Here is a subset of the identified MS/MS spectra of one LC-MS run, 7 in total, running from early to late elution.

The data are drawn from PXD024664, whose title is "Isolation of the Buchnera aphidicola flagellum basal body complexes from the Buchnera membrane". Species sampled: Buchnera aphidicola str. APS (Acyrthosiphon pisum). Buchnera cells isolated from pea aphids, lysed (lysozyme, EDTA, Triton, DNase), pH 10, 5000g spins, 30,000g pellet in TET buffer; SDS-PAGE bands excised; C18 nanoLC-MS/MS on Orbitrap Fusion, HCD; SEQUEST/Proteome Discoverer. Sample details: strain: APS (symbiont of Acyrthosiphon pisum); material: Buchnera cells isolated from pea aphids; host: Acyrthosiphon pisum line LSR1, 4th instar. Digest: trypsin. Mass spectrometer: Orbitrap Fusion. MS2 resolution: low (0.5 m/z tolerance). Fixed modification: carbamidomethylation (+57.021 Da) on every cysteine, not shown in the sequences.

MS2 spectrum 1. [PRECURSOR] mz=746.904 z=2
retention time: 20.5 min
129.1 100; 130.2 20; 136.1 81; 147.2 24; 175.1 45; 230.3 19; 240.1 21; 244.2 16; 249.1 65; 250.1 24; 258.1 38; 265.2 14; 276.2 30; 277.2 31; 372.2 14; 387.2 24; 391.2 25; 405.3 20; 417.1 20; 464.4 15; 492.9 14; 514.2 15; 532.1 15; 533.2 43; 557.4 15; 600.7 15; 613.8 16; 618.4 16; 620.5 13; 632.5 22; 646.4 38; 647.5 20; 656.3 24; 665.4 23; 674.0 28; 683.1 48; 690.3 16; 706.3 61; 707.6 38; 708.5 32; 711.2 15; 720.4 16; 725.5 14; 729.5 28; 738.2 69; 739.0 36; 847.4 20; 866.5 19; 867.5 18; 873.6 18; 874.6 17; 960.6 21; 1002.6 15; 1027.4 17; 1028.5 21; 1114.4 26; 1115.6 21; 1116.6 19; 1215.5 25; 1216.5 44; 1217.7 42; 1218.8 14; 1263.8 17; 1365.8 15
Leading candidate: KTNFENIIKEEK
Confidence in the match: secure
Not ruled out: none in contention
Order taken from the database: N3-F4, N6-I7
Labelled peaks: 129.1 = y1-H2O; 738.2 = precursor-H2O^2; 683.1 = y11^2; 533.2 = y4; 646.4 = y5; 276.2 = y2; 674.0 = b11^2 or y11-H2O^2; 387.2 = y3-H2O; 147.2 = y1; 632.5 = y10^2; 960.6 = b8; 847.4 = b7; 647.5 = y5 13C; 405.3 = y3; 230.3 = b2; 873.6 = y7; 1263.8 = y10; 1002.6 = y8

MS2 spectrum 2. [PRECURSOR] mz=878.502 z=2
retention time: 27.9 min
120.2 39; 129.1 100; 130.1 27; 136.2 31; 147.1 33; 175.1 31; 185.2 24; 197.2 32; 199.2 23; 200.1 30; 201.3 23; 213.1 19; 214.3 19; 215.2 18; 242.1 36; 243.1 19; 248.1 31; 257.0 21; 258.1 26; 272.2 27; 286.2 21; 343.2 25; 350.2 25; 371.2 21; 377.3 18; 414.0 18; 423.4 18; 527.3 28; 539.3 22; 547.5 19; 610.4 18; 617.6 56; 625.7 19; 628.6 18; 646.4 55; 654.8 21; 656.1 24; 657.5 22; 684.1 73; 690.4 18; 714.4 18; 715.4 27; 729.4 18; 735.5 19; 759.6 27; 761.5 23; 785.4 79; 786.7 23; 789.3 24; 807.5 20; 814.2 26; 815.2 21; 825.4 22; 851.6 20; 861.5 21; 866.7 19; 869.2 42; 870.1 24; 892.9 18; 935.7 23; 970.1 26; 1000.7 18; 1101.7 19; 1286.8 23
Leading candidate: KIEVGQTIQIGNNITK
Confidence in the match: secure
Not ruled out: none in contention
Order taken from the database: K1-I2, T7-I10, G11-I14
Labelled peaks: 129.1 = y1-H2O; 646.4 = y6; 869.2 = precursor-H2O^2; 242.1 = b2; 147.1 = y1; 248.1 = y2; 527.3 = b5; 343.2 = a3 or y3-H2O; 1286.8 = y12; 371.2 = b3; 1101.7 = y10

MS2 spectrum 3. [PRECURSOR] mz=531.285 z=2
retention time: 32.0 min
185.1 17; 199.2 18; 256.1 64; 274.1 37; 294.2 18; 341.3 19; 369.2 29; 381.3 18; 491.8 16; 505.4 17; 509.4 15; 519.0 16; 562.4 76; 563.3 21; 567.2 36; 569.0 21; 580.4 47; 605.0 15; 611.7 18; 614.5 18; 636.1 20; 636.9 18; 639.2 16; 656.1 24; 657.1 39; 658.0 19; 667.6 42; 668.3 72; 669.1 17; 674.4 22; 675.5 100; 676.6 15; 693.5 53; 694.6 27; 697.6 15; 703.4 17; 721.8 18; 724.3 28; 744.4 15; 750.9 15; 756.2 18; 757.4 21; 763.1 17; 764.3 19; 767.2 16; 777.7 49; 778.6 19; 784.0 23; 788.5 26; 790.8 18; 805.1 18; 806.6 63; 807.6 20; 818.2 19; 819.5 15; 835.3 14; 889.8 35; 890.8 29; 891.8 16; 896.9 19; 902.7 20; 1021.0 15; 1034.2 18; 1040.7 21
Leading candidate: DGTLLGPNFK
Confidence in the match: secure
Not ruled out: none in contention
Order taken from the database: D1-T3, P7-N8, F9-K10
Labelled peaks: 675.5 = y6; 562.4 = y5; 256.1 = b3-H2O; 274.1 = b3; 369.2 = b4-H2O; 788.5 = y7; 563.3 = y5 13C; 294.2 = y2; 505.4 = y4; 676.6 = y6 13C

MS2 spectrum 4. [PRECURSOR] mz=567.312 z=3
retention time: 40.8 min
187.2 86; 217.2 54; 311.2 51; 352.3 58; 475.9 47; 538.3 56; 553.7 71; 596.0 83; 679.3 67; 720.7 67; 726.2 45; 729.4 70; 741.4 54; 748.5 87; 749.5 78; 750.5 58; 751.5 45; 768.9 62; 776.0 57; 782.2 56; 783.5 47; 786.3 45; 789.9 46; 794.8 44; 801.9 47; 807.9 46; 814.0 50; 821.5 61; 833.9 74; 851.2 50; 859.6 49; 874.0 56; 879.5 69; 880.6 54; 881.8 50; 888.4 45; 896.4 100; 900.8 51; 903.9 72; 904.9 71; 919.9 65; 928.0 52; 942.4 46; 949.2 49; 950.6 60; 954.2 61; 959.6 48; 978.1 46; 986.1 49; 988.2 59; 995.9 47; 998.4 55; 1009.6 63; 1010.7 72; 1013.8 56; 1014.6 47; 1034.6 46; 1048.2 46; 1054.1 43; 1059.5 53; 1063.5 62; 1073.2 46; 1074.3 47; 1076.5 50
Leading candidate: THLVSPIMAAAAAVYGK
Confidence in the match: probable
Not ruled out: none in contention
Order taken from the database: T1-L3, V4-S5, P6-I7, A11-K17
Labelled peaks: 748.5 = b7; 879.5 = b8; 679.3 = y7; 821.5 = y9; 950.6 = b9; 352.3 = b3; 538.3 = b5; 475.9 = b9^2

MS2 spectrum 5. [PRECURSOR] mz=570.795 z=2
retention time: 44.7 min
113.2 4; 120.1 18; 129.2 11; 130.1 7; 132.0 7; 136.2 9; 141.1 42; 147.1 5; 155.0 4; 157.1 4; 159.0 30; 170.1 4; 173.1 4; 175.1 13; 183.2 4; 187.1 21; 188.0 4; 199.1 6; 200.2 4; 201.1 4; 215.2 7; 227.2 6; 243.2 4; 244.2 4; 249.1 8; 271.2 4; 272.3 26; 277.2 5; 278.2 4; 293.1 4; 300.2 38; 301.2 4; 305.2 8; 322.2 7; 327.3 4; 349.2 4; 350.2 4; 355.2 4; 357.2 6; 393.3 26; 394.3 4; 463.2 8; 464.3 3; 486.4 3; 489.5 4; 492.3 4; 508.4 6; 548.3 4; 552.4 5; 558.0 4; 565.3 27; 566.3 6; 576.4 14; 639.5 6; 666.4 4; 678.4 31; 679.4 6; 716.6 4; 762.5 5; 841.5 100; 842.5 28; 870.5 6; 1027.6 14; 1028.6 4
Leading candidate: IWYIGDAFR
Confidence in the match: secure
Not ruled out: none in contention
Order taken from the database: none
Labelled peaks: 841.5 = y7; 300.2 = b2; 678.4 = y6; 159.0 = Imm-W; 842.5 = y7 13C; 565.3 = y5; 393.3 = y3; 272.3 = a2; 120.1 = Imm-F; 576.4 = b4; 1027.6 = y8; 175.1 = y1; 136.2 = Imm-Y; 305.2 = y2-NH3; 463.2 = b3; 322.2 = y2; 679.4 = y6 13C; 566.3 = y5 13C; 508.4 = y4; 157.1 = y1-H2O; 394.3 = y3 13C; 1028.6 = y8 13C

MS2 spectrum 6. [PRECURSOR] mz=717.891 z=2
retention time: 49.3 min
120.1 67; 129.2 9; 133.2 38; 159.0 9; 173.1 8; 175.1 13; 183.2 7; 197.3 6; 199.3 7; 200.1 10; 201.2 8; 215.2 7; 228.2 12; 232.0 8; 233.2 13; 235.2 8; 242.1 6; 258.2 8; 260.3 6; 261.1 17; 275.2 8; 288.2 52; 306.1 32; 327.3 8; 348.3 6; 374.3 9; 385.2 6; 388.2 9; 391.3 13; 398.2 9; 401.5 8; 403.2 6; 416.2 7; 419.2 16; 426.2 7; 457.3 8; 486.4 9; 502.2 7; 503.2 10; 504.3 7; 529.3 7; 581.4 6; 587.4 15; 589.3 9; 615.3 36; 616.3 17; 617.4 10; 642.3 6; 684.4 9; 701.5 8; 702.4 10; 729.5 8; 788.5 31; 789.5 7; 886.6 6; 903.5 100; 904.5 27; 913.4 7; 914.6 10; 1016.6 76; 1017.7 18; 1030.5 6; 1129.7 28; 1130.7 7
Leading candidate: ASFLIDSNWIIR
Confidence in the match: secure
Not ruled out: none in contention
Order taken from the database: A1-F3
Labelled peaks: 903.5 = y7; 1016.6 = y8; 120.1 = Imm-F; 288.2 = y2 or b3-H2O; 306.1 = b3; 788.5 = y6; 1129.7 = y9; 904.5 = y7 13C; 1017.7 = y8 13C; 419.2 = b4; 587.4 = y4; 175.1 = y1; 391.3 = a4; 684.4 = y5-NH3; 401.5 = y3; 701.5 = y5; 789.5 = y6 13C

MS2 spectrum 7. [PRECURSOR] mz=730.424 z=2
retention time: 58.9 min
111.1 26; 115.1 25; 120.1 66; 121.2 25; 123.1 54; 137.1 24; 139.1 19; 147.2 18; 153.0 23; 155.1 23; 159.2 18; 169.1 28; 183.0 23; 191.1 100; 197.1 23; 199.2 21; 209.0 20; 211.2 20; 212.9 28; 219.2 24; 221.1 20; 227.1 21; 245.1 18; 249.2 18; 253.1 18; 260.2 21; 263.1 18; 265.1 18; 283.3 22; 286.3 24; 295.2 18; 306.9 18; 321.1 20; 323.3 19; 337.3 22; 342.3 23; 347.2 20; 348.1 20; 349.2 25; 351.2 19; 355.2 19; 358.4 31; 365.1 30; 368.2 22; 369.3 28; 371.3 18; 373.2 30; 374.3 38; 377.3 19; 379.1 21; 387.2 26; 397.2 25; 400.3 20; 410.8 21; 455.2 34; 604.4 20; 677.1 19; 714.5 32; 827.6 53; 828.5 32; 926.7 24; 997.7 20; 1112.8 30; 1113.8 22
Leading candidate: AFEDAVIDILLIK
Confidence in the match: secure
Not ruled out: none in contention
Order taken from the database: A1-F2, D8-L10
Labelled peaks: 191.1 = a2; 120.1 = Imm-F; 827.6 = y7; 714.5 = y6; 828.5 = y7 13C; 373.2 = y3; 1112.8 = y10; 219.2 = b2; 926.7 = y8; 1113.8 = y10 13C; 260.2 = y2; 997.7 = y9; 147.2 = y1